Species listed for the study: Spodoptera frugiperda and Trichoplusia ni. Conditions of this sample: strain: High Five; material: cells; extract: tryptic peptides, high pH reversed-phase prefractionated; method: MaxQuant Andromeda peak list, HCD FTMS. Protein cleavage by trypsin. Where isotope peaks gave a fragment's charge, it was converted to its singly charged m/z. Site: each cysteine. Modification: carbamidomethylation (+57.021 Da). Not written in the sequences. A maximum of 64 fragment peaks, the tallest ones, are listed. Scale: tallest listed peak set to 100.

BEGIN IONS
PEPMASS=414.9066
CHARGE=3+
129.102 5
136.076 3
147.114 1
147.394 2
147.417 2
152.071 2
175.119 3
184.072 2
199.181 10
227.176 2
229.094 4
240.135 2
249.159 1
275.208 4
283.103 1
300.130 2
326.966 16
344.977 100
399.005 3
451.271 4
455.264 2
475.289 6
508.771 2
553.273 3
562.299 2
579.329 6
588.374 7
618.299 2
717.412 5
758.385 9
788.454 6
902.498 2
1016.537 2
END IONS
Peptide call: LINNAEIAEKK
Match probability: 60%
Alternatives: ILNNAEIAEKK (confidence 40%)
Labelled peaks for the leading candidate: {"y1": 147.114, "y2": 275.208, "y4": 475.289, "y5": 588.374, "y6": 717.412, "y7": 788.454, "y8": 902.498, "y9": 1016.537, "y9(2+)": 508.771, "b2": 227.176, "b4": 455.264, "y1-H2O": 129.102, "a2": 199.181, "int NNA": 300.130}